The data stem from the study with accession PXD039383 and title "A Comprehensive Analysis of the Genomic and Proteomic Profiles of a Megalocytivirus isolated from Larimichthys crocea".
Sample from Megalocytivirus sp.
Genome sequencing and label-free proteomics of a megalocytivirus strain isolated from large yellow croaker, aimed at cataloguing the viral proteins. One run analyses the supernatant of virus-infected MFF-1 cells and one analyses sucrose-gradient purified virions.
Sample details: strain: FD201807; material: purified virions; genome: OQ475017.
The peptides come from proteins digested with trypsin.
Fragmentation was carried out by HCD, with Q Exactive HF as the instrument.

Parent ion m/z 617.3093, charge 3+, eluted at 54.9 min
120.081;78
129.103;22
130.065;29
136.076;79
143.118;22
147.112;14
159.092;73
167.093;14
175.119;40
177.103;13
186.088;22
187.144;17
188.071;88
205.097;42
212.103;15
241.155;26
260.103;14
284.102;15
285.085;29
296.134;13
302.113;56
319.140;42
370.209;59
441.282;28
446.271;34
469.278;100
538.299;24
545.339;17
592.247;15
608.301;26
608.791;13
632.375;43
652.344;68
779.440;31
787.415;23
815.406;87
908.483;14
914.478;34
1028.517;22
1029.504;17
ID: QTGHANFGQEFSVTVAR isolated at M+1
Probability: 90%
PTMs: none; Formula: C80H121N25O26; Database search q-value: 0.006; Observed mass: 1848.906 Da (M+1 peak)
Marked peaks: 120.08: immonium F, 175.12: y_1, 212.10: b_2-18, 296.13: b_6-18^2, 319.14: internal-NFG, 446.27: y_4, 545.34: y_5, 592.25: b_6-17, 632.38: y_6, 779.44: y_7, 908.48: y_8